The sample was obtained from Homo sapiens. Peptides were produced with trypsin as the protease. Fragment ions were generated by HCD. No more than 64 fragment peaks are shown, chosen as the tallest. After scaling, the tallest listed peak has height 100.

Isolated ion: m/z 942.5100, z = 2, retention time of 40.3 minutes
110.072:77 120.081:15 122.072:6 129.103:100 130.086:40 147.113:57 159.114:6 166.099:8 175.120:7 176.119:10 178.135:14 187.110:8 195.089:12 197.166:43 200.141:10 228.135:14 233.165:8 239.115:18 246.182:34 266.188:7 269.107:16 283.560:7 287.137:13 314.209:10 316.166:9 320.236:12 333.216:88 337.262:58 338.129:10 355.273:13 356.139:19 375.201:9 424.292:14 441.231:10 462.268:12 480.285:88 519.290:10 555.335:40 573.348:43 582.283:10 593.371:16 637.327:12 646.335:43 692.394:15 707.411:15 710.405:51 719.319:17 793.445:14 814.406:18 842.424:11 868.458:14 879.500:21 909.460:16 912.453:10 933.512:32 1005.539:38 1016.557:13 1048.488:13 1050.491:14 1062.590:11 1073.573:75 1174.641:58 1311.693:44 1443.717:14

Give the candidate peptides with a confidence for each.
#1 KLLSMHTGHTANIFSVK (fairly confident, 90%)

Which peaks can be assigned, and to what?
y1-H2O 129.103, y4 480.285, y3 333.216, Imm-H 110.072, y10 1073.573, y11 1174.641, b3-H2O 337.262, y1 147.113, b6 710.405, y12 1311.693, b12++ 646.335, b5 573.348, b5-H2O 555.335, y1-NH3 130.086, b9 1005.539, y2 246.182, parent-H2O++ 933.512, y8 879.500, internal-SMH 356.139, internal-HT 239.115, y5 593.371, internal-MH 269.107, b6-H2O 692.394, y6 707.411, Imm-F 120.081, b4-H2O 424.292, internal-NI 228.135, b7-H2O 793.445, internal-TAN 287.137, y9 1016.557, b3 355.273, internal-GH 195.089, y4-H2O 462.268, b12-H2O++ 637.327, internal-SMH-H2O 338.129, internal-LLS 314.209, internal-NI-CO 200.141, internal-SV 187.110, internal-SV-CO 159.114

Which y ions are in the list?
y1, y2, y3, y4, y5, y6, y8, y9, y10, y11 and y12.